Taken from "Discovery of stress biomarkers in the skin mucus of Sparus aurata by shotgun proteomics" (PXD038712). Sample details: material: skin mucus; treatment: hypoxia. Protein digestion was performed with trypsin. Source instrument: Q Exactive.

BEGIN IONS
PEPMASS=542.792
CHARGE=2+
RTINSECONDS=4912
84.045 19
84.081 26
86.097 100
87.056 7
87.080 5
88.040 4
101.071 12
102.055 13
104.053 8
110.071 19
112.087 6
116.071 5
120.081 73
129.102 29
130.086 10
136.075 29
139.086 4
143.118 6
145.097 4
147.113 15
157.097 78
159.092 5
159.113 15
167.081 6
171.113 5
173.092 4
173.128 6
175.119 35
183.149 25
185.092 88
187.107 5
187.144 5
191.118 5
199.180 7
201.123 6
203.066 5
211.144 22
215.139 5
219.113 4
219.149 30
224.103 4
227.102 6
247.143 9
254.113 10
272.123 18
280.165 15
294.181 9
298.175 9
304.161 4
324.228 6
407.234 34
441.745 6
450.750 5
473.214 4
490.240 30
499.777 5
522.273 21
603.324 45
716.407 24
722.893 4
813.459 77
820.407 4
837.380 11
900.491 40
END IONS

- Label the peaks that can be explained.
  175.119 y(1), 304.161 y(2), 490.240 y(3), 603.324 y(4), 716.407 y(5), 813.459 y(6), 407.234 y(6)(2+), 900.491 y(7), 450.750 y(7)(2+), 185.092 b(2), 272.123 b(3), 473.214 y(3)-NH3, 441.745 y(7)-H2O(2+), 167.081 b(2)-H2O, 254.113 b(3)-H2O, 157.097 a(2), 183.149 PL-CO internal, 211.144 PL internal, 280.165 SPL-H2O internal, 298.175 SPL internal, 324.228 PLI internal, 84.045 E-H2O immonium, 86.097 L/I immonium, 102.055 E immonium, 112.087 R-NH3 immonium, 159.092 W immonium

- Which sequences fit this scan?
  1. SPSPLIWER (almost certain, 99%)

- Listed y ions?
  y1, y2, y3, y4, y5, y6 and y7.

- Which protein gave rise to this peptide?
  non-specific serine/threonine protein kinase (zmp:0000000881, A0A671Y3S1), residues 380 to 388.

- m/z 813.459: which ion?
  m/z 813.459 = y(6); the last 6 residues (PLIWER), charge 1+.

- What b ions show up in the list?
  b2 and b3.